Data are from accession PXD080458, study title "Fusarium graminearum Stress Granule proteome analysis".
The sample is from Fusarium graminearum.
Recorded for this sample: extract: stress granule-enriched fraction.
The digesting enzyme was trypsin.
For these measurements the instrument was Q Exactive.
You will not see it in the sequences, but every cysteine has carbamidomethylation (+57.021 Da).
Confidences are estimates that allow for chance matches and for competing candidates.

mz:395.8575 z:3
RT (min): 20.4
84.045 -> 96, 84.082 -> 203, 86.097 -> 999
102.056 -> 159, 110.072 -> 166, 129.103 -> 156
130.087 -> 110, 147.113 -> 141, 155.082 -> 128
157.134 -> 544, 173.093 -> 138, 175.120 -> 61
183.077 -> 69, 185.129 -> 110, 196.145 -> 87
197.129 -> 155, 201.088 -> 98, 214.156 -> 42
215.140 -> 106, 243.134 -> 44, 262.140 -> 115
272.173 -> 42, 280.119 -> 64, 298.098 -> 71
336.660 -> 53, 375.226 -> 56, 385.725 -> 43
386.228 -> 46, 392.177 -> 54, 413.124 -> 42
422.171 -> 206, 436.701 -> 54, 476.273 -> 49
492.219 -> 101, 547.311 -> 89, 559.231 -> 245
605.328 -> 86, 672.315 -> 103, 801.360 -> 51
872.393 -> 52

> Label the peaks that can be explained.
y1 +K (147.11); y2 +D (262.14); y3 +C (422.17); y4 +H (559.23); y4++ (280.12); y5 +I (672.32); y5++ (336.66); y6 +E (801.36); y7 +A (872.39); y7++ (436.70); b2 +AL (185.13); y1-H2O (129.10); y1-NH3 (130.09); y6-H2O++ (392.18); y8-H2O++ (492.22); a2 (157.13); int EA-CO (173.09); int EA-H2O (183.08); int EA (201.09); int LE-CO (215.14); int LE (243.13); int HC (298.10); int HCD (413.12); immonium E-H2O (84.05); immonium K-NH3 (84.08); immonium L/I (86.10); immonium E (102.06); immonium H (110.07)

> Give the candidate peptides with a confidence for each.
ALEAEIHCDK
Reliability: high

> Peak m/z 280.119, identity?
m/z 280.119 is labelled y4++, which refers to the last 4 residues (HCDK), charge 2+.

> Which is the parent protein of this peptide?
Uncharacterized protein (MDCFG202_LOCUS232233, A0A9N8RCJ1, Gibberella zeae), residues 38 to 47 (not unique: other genes encoding it, 1).

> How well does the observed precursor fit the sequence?
Calculation gives m/z 395.8571, hence an error of +0.9 ppm.